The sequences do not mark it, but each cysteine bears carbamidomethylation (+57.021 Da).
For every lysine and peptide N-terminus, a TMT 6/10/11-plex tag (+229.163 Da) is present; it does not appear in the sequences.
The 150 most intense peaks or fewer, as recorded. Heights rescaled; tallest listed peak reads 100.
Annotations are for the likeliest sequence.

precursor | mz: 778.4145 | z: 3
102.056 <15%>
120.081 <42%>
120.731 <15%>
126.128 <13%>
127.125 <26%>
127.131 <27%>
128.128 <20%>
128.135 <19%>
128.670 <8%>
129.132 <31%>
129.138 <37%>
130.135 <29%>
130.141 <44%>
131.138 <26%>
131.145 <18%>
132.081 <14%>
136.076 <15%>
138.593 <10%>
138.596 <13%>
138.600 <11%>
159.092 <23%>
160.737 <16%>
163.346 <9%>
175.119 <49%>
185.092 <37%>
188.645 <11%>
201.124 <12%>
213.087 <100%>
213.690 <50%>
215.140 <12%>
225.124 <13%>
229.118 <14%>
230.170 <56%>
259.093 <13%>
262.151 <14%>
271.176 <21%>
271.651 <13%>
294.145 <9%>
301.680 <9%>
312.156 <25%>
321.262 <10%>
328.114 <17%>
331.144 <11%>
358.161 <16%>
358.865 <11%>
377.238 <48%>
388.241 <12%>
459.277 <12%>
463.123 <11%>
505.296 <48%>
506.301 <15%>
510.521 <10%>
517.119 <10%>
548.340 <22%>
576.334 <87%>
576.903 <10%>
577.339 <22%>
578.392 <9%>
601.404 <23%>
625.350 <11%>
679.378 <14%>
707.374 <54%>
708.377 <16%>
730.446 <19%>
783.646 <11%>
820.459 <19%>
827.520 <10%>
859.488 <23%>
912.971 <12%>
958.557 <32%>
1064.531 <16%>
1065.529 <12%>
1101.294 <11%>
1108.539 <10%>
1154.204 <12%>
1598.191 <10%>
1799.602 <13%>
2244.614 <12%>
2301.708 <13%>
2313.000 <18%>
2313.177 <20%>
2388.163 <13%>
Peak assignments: 175.12 = y1 +R; 601.40 = y5; 730.45 = y6 +E; 859.49 = y7 +E; 958.56 = y8 +V; 377.24 = b1 +F; 505.30 = b2 +Q; 576.33 = b3 +A; 707.37 = b4 +M; 820.46 = b5 +L; 1064.53 = b7 +ED; 271.18 = y2-NH3; 548.34 = a3; 679.38 = a4; 312.16 = internal-PDV; 328.11 = internal-DPD; 331.14 = internal-QAM; 358.16 = internal-LED; 102.06 = E immonium; 120.08 = F immonium; 230.17 = cleaved tag; 126.13 = tag reporter; 127.13 = tag reporter; 127.13 = tag reporter; 128.13 = tag reporter; 128.14 = tag reporter; 129.13 = tag reporter; 129.14 = tag reporter; 130.14 = tag reporter; 130.14 = tag reporter; 131.14 = tag reporter; 131.15 = tag reporter; 506.30 = b2 isotope; 577.34 = b3 isotope; 708.38 = b4 isotope; 1065.53 = b7 isotope
Rank 1: FQAMLEDPDVVEELSLLR (0.99)
Mods: only the fixed ones
Chemical formula: C101[13C]4H170N23[15N]O33S
Calculated mass: 2332.2187 Da
Precursor mass error: +1.3 ppm
Backbone bonds with an ion: 11 of 17
Protein's organism: Drosophila melanogaster
Neutral mass: 2332.222 Da
Stretches of unproven order: E6-D7, P8-V10, L14-L17

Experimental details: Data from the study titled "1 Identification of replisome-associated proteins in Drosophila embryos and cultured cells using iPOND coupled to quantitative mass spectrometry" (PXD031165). The biological source of the sample is Drosophila melanogaster. Recorded for this sample: material: whole embryos; time: 3-5 h after egg laying (post-MZT); extract: iPOND streptavidin pull-down of EdU-labelled nascent chromatin; multiplexed conditions: EdU pulse and thymidine chase replicates. Enzyme used for proteolysis: trypsin. Precursor fragmentation: HCD.